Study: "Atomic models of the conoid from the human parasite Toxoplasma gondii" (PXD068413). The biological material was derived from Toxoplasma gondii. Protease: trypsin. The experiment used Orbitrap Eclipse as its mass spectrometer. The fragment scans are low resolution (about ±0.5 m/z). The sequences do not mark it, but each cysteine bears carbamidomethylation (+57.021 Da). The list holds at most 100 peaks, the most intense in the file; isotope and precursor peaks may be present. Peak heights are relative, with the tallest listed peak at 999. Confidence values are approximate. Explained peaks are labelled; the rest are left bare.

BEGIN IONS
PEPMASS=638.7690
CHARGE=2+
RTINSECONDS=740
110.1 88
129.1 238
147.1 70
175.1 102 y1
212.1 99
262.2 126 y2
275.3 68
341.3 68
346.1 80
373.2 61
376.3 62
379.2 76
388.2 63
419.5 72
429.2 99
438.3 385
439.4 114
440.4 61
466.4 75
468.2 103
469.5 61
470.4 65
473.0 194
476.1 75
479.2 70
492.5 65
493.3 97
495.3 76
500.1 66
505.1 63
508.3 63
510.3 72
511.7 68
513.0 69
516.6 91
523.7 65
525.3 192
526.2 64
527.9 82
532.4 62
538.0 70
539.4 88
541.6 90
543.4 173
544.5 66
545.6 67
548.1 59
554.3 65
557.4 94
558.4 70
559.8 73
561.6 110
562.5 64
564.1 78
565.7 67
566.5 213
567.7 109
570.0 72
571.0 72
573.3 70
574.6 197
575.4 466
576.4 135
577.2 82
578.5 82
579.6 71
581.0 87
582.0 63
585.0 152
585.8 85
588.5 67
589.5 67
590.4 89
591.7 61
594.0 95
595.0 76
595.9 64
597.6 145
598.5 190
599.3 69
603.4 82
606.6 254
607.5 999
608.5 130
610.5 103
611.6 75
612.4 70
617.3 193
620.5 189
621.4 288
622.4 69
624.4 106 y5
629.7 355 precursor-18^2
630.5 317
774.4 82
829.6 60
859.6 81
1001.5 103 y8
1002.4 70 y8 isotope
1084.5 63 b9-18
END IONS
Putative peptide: KM[+15.9949]TFESCDSR [high]
Mods: oxidation on M2
Theoretical neutral mass: 1275.5224 Da
Precursor mass error: +0.8 ppm
Share of listed intensity explained: 8%
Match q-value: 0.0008
From protein: SAG-related sequence SRS33 (SRS33, A0A125YFH2)
Location: 117-126
Organism: Toxoplasma gondii